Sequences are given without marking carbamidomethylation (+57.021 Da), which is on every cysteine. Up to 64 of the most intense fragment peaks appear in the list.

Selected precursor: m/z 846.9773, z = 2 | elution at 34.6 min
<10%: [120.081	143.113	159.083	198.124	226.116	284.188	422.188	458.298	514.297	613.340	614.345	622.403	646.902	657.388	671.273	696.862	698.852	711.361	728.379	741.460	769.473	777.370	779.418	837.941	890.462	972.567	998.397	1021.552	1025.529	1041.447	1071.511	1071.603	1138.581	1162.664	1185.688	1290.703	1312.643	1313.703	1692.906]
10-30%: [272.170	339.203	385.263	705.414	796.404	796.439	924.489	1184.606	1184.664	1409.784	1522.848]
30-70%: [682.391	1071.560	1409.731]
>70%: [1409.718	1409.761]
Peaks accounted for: 272.170 [y2 +PR]; 385.263 [y3 +I]; 514.297 [y4 +E]; 682.391 [y6 +PA]; 796.439 [y7 +N]; 924.489 [y8 +Q]; 1071.560 [y9 +F]; 1184.664 [y10 +L]; 1409.761 [y12 +PQ]; 1522.848 [y13 +I]; 284.188 [b3 +GLI]; 622.403 [b6 +PQL]; 769.473 [b7 +F]; 779.418 [y7-NH3]; 696.862 [y12-NH3^2]; 1162.664 [b11-NH3]; 1290.703 [b12-H2O]; 143.113 [a2]; 741.460 [a7]; 837.941 [prec-H2O^2]; 198.124 [int. PQ-CO]; 226.116 [int. PQ]; 339.203 [int. IPQ]; 728.379 [int. PQLFQN]; 120.081 [imm. F]
Match: GLIPQLFQNPAEIPR [0.99]
Chemical formula: C78H125N21O21
Calculated monoisotopic mass: 1691.9359 Da
Error: +2.5 ppm
Explained intensity: 56%
Bonds covered: 10 of 14
Precursor neutral mass: 1691.940 Da

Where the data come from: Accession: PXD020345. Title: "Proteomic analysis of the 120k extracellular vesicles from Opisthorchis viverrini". Organism(s): Opisthorchis viverrini. The proteins were cleaved with trypsin. Instrument used: TripleTOF 6600.